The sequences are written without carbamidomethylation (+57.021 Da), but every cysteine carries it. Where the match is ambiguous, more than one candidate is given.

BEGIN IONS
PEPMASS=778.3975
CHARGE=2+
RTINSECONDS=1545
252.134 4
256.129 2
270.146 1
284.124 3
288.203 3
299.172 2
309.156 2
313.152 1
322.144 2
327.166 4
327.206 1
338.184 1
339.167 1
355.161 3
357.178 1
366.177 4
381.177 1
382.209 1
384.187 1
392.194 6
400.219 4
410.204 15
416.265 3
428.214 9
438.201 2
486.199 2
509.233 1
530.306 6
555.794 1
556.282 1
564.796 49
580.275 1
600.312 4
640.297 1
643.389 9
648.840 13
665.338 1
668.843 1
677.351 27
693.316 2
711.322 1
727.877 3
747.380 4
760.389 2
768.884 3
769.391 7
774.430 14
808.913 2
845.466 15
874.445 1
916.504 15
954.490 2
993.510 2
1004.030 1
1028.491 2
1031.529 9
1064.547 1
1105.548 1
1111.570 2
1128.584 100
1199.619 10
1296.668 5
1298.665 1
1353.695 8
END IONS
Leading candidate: TTGPAPDAAMLNQLR (very strong, 99%)
Mods: none | Molecular formula: C65H110N20O22S | Precursor mass error: -1.3 ppm | Bonds covered: 13 of 14 | From protein: ATP-dependent zinc metalloprotease FtsH (ftsH, Q1D491) | Organism: Myxococcus xanthus
Peak labels:
m/z 256.13: int TGP
m/z 284.12: int APD
m/z 288.20: y2
m/z 327.17: int TGPA
m/z 339.17: b4-H2O
m/z 355.16: int APDA
m/z 357.18: b4
m/z 381.18: int PAPD
m/z 400.22: a5
m/z 410.20: b5-H2O
m/z 416.27: y3
m/z 428.21: b5
m/z 486.20: int PDAAM
m/z 530.31: y4
m/z 555.79: y10-H2O++
m/z 556.28: y10-NH3++
m/z 564.80: y10++
m/z 600.31: y11++
m/z 640.30: b7
m/z 643.39: y5
m/z 648.84: y12++
m/z 668.84: y13-NH3++
m/z 677.35: y13++
m/z 693.32: b8-H2O
m/z 727.88: y14++
m/z 769.39: parent-H2O++
m/z 774.43: y6
m/z 845.47: y7
m/z 916.50: y8
m/z 1031.53: y9
m/z 1128.58: y10
m/z 1199.62: y11
m/z 1296.67: y12
m/z 1353.70: y13

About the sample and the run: The sample was taken from Myxococcus xanthus DK 1622. Experimental condition: strain: DK1622 background; material: cells. The peptides result from digestion with trypsin. Peptides were fragmented with HCD and the spectra were recorded on Orbitrap Exploris 480.